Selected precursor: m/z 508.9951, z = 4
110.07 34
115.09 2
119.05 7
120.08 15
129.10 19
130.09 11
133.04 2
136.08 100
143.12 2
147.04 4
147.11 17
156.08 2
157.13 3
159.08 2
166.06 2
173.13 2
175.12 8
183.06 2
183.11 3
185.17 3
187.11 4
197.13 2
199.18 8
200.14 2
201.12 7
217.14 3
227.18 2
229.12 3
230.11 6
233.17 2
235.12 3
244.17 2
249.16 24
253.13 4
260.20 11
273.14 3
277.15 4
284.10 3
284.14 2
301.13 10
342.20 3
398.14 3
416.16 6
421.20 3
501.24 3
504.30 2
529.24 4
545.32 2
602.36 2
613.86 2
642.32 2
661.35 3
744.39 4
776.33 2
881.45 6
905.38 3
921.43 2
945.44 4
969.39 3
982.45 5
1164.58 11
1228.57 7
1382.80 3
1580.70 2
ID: YLLDYHPWHM(+15.99)SNAELK, probability 90%
Modified residues: oxidation on M10
Elemental formula: C94H133N23O26S
Calculated mass: 2031.9513 Da
Backbone bonds with an ion: 6 of 15
From protein: TBC1 domain family member 15 (LOC118265313, A0A9R0E9U1)
Location: 330-345
Organism: Spodoptera frugiperda
Peaks accounted for: 110.07 imm H | 129.10 y1-H2O | 130.09 y1-NH3 | 136.08 imm Y | 147.11 y1 | 199.18 internal-LL-CO | 201.12 internal-LD-CO | 227.18 internal-LL | 229.12 internal-LD | 235.12 internal-HP | 249.16 a2 | 260.20 y2 | 273.14 internal-YH-CO | 277.15 b2 | 284.14 internal-PW | 301.13 internal-YH | 342.20 internal-LLD | 416.16 internal-DYH | 421.20 internal-HPW | 529.24 internal-LDYH | 661.35 y6 | 744.39 y7-CH4SO | 881.45 y8-CH4SO | 945.44 y8 | 1164.58 y10-CH4SO | 1228.57 y10

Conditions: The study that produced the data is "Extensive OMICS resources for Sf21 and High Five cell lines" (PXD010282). The study's record names Spodoptera frugiperda and Trichoplusia ni. Conditions of this sample: strain: Sf21; material: cells; extract: tryptic peptides, high pH reversed-phase prefractionated; method: MaxQuant Andromeda peak list, HCD FTMS. The sample was digested using trypsin. The peak lists were processed by MaxQuant, which moves fragments of known charge to their 1+ m/z.